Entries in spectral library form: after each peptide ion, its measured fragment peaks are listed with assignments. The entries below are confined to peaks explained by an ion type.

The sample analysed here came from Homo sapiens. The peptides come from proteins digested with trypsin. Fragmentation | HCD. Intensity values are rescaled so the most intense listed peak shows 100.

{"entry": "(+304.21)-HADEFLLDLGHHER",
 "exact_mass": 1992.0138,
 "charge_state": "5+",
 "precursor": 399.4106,
 "peakList": [[379.195, 100, "b4++"], [314.673, 90, "b3++"], [120.081, 90, "imm F"], [110.071, 43, "imm H"], [441.220, 39, "y3+"], [201.123, 33, "internal LD-CO"], [452.729, 31, "b5++"], [635.298, 31, "y5+"], [432.209, 26, "y7++"], [175.119, 22, "y1+"], [289.643, 21, "y4++"], [374.696, 20, "y6++"], [221.641, 19, "b1++"], [305.215, 18, "intact tag"], [318.154, 18, "y5++"], [442.275, 18, "b1+"], [757.380, 18, "b4+"], [304.161, 11, "y2+"], [578.278, 11, "y4+"], [628.338, 11, "b3+"], [513.312, 10, "b2+"], [195.087, 10, "internal GH"], [488.750, 9, "y8++"], [167.093, 8, "internal GH-CO"], [257.159, 8, "b2++"], [229.118, 7, "internal LD"], [748.384, 7, "y6+"], [424.194, 7, "y3-NH3+"]]}
Conf.: firm, 99%